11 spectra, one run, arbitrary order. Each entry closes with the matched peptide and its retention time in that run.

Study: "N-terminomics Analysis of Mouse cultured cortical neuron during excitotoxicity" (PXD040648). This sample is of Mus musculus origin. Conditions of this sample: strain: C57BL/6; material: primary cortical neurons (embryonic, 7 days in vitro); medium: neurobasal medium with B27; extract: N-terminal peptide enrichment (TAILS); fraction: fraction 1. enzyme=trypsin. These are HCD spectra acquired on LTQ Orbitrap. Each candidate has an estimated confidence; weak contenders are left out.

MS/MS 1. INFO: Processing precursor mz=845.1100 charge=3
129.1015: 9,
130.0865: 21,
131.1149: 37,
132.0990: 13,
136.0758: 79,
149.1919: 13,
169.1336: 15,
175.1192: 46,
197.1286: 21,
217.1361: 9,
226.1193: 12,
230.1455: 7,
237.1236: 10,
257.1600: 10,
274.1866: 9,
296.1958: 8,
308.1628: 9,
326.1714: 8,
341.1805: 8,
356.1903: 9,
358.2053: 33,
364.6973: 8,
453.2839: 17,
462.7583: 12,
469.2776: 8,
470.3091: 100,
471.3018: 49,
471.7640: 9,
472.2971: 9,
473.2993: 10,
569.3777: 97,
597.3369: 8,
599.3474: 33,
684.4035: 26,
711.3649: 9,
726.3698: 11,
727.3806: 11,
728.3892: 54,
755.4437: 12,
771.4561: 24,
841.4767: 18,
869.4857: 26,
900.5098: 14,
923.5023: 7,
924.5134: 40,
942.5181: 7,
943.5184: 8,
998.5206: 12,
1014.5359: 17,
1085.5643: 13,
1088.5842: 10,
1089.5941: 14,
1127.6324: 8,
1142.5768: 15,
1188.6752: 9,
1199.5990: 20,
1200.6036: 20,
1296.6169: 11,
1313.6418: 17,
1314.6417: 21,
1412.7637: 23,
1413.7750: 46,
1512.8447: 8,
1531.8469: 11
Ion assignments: 175.12 is y1+ +R, 274.19 is y2+ +V, 470.31 is y4+ +PV, 569.38 is y5+ +V, 684.40 is y6+ +D, 755.44 is y7+ +A, 869.49 is y8+ +N, 998.52 is y9+ +E, 1085.56 is y10+ +S, 1142.58 is y11+ +G, 1199.60 is y12+ +G, 1313.64 is y13+ +N, 473.30 is b4+, 257.16 is y2-NH3+, 453.28 is y4-NH3+, 1296.62 is y13-NH3+, 1089.59 is b9-H2O+, 169.13 is internal VP-CO, 197.13 is internal VP, 296.20 is internal VPV, 136.08 is Y immonium, 1200.60 is y12+ isotope, 1314.64 is y13+ isotope
Sequence: (+32.06)-QAQLQELTYLNGGSENADVPVVR [0.90]
RT (min): 98.2

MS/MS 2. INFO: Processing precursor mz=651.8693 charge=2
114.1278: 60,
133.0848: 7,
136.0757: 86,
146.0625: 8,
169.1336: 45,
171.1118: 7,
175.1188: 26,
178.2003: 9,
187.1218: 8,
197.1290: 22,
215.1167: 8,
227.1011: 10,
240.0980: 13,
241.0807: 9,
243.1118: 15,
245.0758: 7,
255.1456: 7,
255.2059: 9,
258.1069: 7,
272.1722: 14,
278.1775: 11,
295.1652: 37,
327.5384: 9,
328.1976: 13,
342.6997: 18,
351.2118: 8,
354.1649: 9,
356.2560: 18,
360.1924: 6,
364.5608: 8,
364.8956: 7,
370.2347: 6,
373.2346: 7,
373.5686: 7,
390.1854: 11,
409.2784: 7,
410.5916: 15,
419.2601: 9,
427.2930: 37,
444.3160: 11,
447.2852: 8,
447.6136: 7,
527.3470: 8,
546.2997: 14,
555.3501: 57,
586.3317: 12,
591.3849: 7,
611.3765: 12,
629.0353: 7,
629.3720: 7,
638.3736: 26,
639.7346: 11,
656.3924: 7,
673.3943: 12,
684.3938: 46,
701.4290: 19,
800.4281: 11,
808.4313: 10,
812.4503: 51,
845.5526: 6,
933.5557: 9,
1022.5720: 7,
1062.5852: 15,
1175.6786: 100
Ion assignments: 295.17 is y2+ +YI, 255.21 is b2+ +(+28.03)-LL, 356.26 is b3+ +T, 427.29 is b4+ +A, 555.35 is b5+ +Q, 684.39 is b6+ +E, 812.45 is b7+ +Q, 409.28 is b4-H2O+, 114.13 is a1+, 360.19 is internal PVY, 136.08 is Y immonium
Sequence: (+28.03)-LLTAQEQPVYI [0.90]
RT (min): 100.0

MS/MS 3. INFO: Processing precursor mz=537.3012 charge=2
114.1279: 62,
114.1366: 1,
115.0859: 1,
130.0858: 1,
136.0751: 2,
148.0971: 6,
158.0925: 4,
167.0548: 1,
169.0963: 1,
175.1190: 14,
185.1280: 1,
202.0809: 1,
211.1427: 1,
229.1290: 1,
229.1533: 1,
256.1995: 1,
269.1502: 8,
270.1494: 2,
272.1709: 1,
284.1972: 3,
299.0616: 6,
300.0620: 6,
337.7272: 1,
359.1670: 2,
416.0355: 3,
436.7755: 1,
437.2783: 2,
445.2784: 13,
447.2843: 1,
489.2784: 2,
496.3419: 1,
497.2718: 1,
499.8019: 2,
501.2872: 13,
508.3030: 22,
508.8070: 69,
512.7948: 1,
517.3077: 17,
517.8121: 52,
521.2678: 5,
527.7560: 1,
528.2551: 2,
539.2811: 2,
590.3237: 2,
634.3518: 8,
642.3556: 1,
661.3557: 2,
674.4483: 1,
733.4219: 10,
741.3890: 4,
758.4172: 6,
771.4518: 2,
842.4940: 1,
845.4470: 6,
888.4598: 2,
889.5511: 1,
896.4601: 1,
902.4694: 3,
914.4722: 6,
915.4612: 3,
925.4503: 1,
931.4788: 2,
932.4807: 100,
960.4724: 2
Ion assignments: 175.12 is y1+ +R, 489.28 is y4+ +LNS, 590.32 is y5+ +T, 661.36 is y6+ +A, 758.42 is y7+ +P, 845.45 is y8+ +S, 932.48 is y9+ +S, 229.15 is b2+ +(+28.03)-LS, 158.09 is y1-NH3+, 359.17 is y3-NH3+, 741.39 is y7-NH3+, 914.47 is y9-H2O+, 915.46 is y9-NH3+, 211.14 is b2-H2O+, 114.13 is a1+, 169.10 is internal PA, 202.08 is internal NS, 497.27 is internal PATLN
Sequence: (+28.03)-LSSPATLNSR [0.90]
RT (min): 40.8

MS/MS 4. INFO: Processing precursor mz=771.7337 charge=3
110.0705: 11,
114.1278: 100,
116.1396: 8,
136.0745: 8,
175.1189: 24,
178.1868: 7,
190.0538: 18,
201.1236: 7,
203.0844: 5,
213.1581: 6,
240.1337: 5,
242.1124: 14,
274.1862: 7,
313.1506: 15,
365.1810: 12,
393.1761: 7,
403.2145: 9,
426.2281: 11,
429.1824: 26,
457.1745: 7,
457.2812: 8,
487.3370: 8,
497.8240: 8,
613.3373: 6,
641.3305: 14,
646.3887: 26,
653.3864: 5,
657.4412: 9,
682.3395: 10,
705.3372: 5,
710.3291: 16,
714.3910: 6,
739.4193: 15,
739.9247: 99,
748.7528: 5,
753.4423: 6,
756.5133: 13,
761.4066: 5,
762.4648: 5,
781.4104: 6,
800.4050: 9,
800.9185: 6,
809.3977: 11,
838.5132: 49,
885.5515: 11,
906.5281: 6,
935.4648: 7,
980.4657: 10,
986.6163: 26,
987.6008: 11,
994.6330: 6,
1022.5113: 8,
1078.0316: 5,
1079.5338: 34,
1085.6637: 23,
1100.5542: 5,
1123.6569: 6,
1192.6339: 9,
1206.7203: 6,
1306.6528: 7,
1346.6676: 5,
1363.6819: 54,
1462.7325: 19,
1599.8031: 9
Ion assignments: 175.12 is y1+ +R, 274.19 is y2+ +V, 646.39 is y6+, 761.41 is y7+ +D, 935.46 is y9+ +SS, 1022.51 is y10+ +S, 1079.53 is y11+ +G, 1192.63 is y12+ +L, 1306.65 is y13+ +N, 1363.68 is y14+ +G, 682.34 is y14++, 1462.73 is y15+ +V, 1599.80 is y16+ +H, 800.41 is y16++, 213.16 is b2+ +(+28.03)-LA, 457.28 is b4+ +ML, 714.39 is b6+ +QE, 426.23 is b7++ +H, 1346.67 is y14-NH3+, 1078.03 is y21-NH3++, 114.13 is a1+, 201.12 is internal TV, 203.08 is internal AM, 110.07 is H immonium
Sequence: (+28.03)-LAMLQEHVGNLGSSSDLASTVR [0.90]
RT (min): 82.7

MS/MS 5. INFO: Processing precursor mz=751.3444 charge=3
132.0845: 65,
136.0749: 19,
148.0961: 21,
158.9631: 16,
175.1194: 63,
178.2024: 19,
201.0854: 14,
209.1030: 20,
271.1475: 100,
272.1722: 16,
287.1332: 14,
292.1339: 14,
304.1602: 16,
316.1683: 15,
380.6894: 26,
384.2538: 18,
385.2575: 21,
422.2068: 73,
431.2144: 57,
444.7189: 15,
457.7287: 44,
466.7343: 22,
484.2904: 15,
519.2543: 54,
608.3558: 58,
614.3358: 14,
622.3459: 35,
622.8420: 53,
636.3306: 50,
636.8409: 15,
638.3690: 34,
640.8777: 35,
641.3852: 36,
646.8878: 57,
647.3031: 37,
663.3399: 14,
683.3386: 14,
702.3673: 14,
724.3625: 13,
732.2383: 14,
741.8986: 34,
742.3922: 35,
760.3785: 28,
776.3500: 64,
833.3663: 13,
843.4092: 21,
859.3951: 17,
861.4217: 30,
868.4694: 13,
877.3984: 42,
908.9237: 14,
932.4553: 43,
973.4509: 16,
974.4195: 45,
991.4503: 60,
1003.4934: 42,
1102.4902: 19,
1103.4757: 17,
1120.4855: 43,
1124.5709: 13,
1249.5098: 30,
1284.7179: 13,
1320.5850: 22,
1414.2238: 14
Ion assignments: 175.12 is y1+ +R, 304.16 is y2+ +E, 519.25 is y4+ +SQ, 647.30 is y5+ +Q, 776.35 is y6+ +E, 877.40 is y7+ +T, 991.45 is y8+ +N, 1120.49 is y9+ +E, 1249.51 is y10+ +E, 1320.59 is y11+ +A, 484.29 is b4+, 316.17 is b5++ +M(+15.99), 760.38 is b6+ +E, 380.69 is b6++, 861.42 is b7+ +T, 431.21 is b7++, 932.46 is b8+ +A, 466.73 is b8++, 1003.49 is b9+ +A, 287.13 is y2-NH3+, 859.40 is y7-H2O+, 974.42 is y8-NH3+, 1102.49 is y9-H2O+, 1103.48 is y9-NH3+, 843.41 is b7-H2O+, 422.21 is b7-H2O++, 457.73 is b8-H2O++, 132.08 is a1+, 385.26 is a3+, 201.09 is internal AE
Sequence: (+28.03)-MK(+28.03)PAM(+15.99)ETAAEENTEQSQER [0.85]; alternatively (+28.03)-M(+15.99)K(+28.03)PAMETAAEENTEQSQER [0.05]
RT (min): 30.0

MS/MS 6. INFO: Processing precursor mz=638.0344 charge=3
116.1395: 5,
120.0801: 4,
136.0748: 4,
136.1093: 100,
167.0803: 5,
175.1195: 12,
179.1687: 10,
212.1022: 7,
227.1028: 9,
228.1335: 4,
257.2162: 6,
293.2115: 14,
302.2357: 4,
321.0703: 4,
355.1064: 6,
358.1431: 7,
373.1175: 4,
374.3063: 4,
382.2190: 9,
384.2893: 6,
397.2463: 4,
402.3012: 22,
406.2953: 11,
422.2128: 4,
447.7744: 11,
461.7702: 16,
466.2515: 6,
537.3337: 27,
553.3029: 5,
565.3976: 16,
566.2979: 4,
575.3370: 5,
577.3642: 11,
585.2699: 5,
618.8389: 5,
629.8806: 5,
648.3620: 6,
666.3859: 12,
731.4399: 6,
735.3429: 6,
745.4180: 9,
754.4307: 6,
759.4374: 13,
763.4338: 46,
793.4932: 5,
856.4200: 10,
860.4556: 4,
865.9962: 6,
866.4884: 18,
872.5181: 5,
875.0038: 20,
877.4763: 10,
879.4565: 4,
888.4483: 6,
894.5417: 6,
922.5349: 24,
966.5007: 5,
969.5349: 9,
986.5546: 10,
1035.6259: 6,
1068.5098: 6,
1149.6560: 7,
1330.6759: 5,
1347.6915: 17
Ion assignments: 179.17 is y1+ +K(+32.06), 293.21 is y2+ +N, 406.30 is y3+ +L, 537.33 is y4+ +M, 666.39 is y5+ +E, 763.43 is y6+ +P, 382.22 is y6++, 877.48 is y7+ +N, 1347.69 is y11+, 754.43 is y12++ +K(+32.06), 875.00 is y14++ +QL, 565.40 is b4+, 793.49 is b6+ +PM, 397.25 is b6++, 922.53 is b7+ +E, 461.77 is b7++, 1035.63 is b8+ +I, 1149.66 is b9+ +N, 575.34 is b9++, 648.36 is y5-H2O+, 745.42 is y6-H2O+, 860.46 is y7-NH3+, 1330.68 is y11-NH3+, 866.00 is y14-H2O++, 866.49 is y14-NH3++, 136.11 is a1+, 894.54 is a7+, 212.10 is internal NP, 227.10 is internal PE, 228.13 is internal IN, 358.14 is internal PME, 402.30 is internal QLK(+32.06), 585.27 is internal PMEIN
Sequence: (+32.06)-MQLK(+32.06)PMEINPEMLNK(+32.06) [0.90]
RT (min): 84.7

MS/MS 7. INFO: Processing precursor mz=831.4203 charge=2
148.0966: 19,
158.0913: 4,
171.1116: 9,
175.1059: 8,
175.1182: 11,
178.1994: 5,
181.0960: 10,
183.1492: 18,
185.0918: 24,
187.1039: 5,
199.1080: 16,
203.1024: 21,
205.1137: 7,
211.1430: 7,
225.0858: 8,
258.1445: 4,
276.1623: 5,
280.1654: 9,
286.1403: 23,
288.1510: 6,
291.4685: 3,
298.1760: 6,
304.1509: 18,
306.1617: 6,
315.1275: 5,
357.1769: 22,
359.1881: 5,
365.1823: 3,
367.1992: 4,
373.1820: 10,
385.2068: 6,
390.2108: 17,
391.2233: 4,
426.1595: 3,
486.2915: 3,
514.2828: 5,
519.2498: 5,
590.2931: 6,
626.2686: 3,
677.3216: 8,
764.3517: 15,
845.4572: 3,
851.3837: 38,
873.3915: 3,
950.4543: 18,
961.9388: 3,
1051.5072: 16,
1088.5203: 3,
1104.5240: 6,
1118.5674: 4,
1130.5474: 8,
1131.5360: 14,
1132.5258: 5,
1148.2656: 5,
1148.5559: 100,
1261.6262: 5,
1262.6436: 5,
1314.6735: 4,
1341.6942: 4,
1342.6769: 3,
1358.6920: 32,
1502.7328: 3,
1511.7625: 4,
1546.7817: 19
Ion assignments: 175.12 is y1+ +R, 276.16 is y2+ +T, 390.21 is y3+ +N, 519.25 is y4+ +E, 590.29 is y5+ +A, 677.32 is y6+ +S, 764.35 is y7+ +S, 851.38 is y8+ +S, 950.45 is y9+ +V, 1051.51 is y10+ +T, 1148.56 is y11+ +P, 1261.63 is y12+ +L, 1358.69 is y13+ +P, 1546.78 is y15+ +ST, 203.10 is b2+ +(+28.03)-SS, 304.15 is b3+ +T, 514.28 is b5+ +PL, 158.09 is y1-NH3+, 373.18 is y3-NH3+, 1130.55 is y11-H2O+, 1131.54 is y11-NH3+, 185.09 is b2-H2O+, 286.14 is b3-H2O+, 175.11 is a2+, 486.29 is a5+, 171.11 is internal TP-CO, 181.10 is internal TP-H2O, 183.15 is internal PL-CO, 199.11 is internal TP, 211.14 is internal PL, 280.17 is internal PTV-H2O, 298.18 is internal PTV, 315.13 is internal AEN, 385.21 is internal PTVS
Sequence: (+28.03)-SSTPLPTVSSSAENTR [0.90]
RT (min): 51.4

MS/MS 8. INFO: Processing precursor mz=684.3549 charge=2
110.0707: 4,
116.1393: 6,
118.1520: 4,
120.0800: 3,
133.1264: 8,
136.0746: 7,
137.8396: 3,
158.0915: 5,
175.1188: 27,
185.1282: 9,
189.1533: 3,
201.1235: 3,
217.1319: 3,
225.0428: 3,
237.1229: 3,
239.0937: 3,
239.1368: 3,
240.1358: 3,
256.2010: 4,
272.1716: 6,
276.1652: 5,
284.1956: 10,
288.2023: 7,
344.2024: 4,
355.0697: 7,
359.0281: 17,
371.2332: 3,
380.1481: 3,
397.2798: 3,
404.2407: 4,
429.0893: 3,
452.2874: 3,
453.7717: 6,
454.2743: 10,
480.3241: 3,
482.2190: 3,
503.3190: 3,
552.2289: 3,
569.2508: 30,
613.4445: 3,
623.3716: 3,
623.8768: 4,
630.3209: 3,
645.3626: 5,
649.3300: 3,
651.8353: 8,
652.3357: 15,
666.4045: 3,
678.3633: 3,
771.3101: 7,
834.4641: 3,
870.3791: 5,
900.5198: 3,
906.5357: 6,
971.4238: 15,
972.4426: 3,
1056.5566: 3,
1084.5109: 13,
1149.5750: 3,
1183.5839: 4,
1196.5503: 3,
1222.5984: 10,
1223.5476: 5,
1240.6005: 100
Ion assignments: 175.12 is y1+ +R, 482.22 is y3+ +C(+57.02)F, 569.25 is y4+ +S, 771.31 is y6+ +SD, 870.38 is y7+ +V, 971.42 is y8+ +T, 1084.51 is y9+ +L, 1183.58 is y10+ +V, 1240.60 is y11+ +G, 185.13 is b2+ +(+28.03)-VG, 284.20 is b3+ +V, 397.28 is b4+ +L, 158.09 is y1-NH3+, 552.23 is y4-NH3+, 1222.60 is y11-H2O+, 480.32 is b5-H2O+, 256.20 is a3+, 201.12 is internal TV, 120.08 is F immonium
Sequence: (+28.03)-VGVLTVSDSC(+57.02)FR [0.90]
RT (min): 77.6

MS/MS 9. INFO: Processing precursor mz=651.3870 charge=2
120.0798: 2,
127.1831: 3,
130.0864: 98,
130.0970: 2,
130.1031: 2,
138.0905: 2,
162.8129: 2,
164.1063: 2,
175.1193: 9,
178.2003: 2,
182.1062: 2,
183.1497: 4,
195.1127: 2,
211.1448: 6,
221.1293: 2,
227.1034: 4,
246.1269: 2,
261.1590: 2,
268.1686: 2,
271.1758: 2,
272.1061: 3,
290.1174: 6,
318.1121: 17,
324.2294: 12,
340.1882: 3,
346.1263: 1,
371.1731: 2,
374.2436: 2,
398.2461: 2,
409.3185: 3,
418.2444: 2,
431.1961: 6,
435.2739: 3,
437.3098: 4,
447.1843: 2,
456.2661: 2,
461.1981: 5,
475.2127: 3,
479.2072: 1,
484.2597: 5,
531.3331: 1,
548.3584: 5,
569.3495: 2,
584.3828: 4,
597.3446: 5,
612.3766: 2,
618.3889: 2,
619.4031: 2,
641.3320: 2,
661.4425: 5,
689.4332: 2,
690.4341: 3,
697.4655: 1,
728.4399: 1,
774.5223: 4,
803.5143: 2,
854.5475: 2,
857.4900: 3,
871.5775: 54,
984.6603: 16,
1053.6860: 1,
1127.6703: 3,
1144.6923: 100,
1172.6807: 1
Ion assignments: 175.12 is y1+ +R, 435.27 is y3+ +FL, 548.36 is y4+ +I, 661.44 is y5+ +I, 774.52 is y6+ +L, 871.58 is y7+ +P, 984.66 is y8+ +L, 1144.69 is y9+ +C(+57.02), 318.11 is b2+ +(+28.03)-EC(+57.02), 431.20 is b3+ +L, 641.33 is b5+ +PL, 271.18 is y2-NH3+, 418.24 is y3-NH3+, 531.33 is y4-NH3+, 854.55 is y7-NH3+, 130.09 is a1+, 290.12 is a2+, 183.15 is internal LP-CO, 211.14 is internal LP, 261.16 is internal IF, 324.23 is internal LPL, 371.17 is internal C(+57.02)LP, 374.24 is internal IIF, 437.31 is internal LPLI, 484.26 is internal C(+57.02)LPL, 584.38 is internal PLIIF, 697.47 is internal PLIIFL, 120.08 is F immonium
Sequence: (+28.03)-EC(+57.02)LPLIIFLR [0.90]
RT (min): 110.2

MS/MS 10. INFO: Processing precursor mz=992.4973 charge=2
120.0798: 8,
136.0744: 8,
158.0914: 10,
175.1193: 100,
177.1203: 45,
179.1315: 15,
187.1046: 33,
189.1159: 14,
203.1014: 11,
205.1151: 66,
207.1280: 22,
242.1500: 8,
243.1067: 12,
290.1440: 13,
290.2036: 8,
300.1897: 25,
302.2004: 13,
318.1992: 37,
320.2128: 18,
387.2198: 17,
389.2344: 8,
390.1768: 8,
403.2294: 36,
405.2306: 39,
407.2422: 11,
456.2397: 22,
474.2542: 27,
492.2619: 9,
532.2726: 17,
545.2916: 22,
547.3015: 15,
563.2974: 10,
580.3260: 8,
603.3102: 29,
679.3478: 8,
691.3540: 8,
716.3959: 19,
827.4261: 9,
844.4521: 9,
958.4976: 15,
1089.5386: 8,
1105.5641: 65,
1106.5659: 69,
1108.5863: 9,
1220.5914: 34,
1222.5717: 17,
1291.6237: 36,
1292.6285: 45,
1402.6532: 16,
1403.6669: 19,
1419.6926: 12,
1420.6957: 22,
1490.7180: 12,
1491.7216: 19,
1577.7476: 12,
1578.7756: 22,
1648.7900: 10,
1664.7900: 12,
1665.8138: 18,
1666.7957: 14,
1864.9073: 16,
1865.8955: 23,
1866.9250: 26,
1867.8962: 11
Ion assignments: 175.12 is y1+ +R, 290.14 is y2+ +D, 403.23 is y3+ +L, 532.27 is y4+ +E, 603.31 is y5+ +A, 716.40 is y6+ +L, 844.45 is y7+ +Q, 958.50 is y8+ +N, 1105.56 is y9+ +F, 1220.59 is y10+ +D, 1291.62 is y11+ +A, 1419.69 is y12+ +Q, 1490.72 is y13+ +A, 1577.75 is y14+ +S, 1664.79 is y15+ +S, 1864.91 is y17+ +SL, 207.13 is b2+ +(+32.06)-SS, 320.21 is b3+ +L, 407.24 is b4+ +S, 158.09 is y1-NH3+, 827.43 is y7-NH3+, 1402.65 is y12-NH3+, 189.12 is b2-H2O+, 302.20 is b3-H2O+, 389.23 is b4-H2O+, 547.30 is b6-H2O+, 179.13 is a2+, 242.15 is internal QL, 243.11 is internal NQ, 390.18 is internal FNQ, 120.08 is F immonium, 1106.57 is y9+ isotope, 1292.63 is y11+ isotope, 1403.67 is y12-NH3+ isotope, 1491.72 is y13+ isotope, 1865.90 is y17+ isotope
Sequence: (+32.06)-SSLSSAQADFNQLAELDR [0.90]
RT (min): 97.3

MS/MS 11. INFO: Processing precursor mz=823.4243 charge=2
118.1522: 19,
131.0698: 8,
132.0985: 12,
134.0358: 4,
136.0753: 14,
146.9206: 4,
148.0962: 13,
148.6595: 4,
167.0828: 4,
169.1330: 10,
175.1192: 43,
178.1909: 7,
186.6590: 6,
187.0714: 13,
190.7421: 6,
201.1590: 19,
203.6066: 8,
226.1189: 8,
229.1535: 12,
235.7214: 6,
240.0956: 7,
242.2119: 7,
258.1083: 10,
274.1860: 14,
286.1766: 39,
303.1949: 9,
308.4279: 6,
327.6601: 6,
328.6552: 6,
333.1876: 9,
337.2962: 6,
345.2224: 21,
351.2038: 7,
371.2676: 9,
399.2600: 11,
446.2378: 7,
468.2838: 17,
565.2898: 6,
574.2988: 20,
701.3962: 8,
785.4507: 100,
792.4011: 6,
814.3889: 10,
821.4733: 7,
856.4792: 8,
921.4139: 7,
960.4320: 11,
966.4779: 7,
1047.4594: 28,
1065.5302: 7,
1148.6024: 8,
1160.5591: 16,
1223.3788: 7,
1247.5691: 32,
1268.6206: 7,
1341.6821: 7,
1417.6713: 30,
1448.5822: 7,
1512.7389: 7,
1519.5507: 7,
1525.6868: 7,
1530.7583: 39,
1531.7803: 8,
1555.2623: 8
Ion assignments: 175.12 is y1+ +R, 274.19 is y2+ +V, 345.22 is y3+ +A, 960.43 is y9+, 1047.46 is y10+ +S, 1160.56 is y11+ +L, 1247.57 is y12+ +S, 1417.67 is y14+ +GL, 1530.76 is y15+ +L, 229.15 is b2+ +(+28.03)-SL, 286.18 is b3+ +G, 399.26 is b4+ +L, 1512.74 is y15-H2O+, 468.28 is b5-H2O+, 201.16 is a2+, 187.07 is internal GE, 240.10 is internal EQ-H2O, 258.11 is internal EQ
Sequence: (+28.03)-SLGLSLSGGEQEDAVR [0.90]
RT (min): 75.2